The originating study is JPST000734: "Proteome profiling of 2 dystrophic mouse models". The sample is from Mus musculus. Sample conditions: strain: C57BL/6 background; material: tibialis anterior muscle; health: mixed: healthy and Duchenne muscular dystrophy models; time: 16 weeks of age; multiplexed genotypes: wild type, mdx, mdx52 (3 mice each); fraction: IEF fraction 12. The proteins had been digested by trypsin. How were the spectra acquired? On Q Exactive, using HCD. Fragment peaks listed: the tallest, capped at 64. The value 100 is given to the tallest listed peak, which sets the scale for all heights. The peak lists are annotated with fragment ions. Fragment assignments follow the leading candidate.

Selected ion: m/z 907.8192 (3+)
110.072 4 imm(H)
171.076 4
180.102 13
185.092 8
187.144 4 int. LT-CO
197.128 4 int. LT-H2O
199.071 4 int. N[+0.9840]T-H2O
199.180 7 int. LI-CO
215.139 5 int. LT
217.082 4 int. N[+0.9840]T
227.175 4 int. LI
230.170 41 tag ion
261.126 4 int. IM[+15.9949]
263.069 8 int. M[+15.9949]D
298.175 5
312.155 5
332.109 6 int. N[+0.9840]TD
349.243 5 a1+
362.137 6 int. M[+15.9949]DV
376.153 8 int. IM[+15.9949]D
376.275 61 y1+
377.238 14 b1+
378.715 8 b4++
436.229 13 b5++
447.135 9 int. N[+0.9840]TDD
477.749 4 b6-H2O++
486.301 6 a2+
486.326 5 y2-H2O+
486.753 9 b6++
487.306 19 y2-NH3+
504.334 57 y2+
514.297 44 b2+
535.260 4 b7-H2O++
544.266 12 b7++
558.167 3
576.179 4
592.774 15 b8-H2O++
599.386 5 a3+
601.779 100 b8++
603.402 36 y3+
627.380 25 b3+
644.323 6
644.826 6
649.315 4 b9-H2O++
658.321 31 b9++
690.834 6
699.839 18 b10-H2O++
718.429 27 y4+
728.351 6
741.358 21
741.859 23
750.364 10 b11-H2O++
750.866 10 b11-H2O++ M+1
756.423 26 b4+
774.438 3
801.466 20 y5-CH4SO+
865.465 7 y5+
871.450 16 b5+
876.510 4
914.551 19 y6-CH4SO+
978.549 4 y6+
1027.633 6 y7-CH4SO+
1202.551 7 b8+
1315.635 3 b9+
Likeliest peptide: [+229.1629]-FHIEN[+0.9840]TDDLTTLIIM[+15.9949]DVQK[+229.1629]
Certainty: 0.99
PTMs: a TMT 6/10/11-plex tag on the N-terminus, deamidation on N5, oxidation on M15 and a TMT 6/10/11-plex tag on K19
Elemental formula: C115[13C]8H199N25[15N]2O39S
Error: +0.3 ppm
Backbone bonds with an ion: 15 of 18
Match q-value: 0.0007
Protein match: Titin (Ttn, A2ASS6)
Location: 35167-35185
Protein's organism: Mus musculus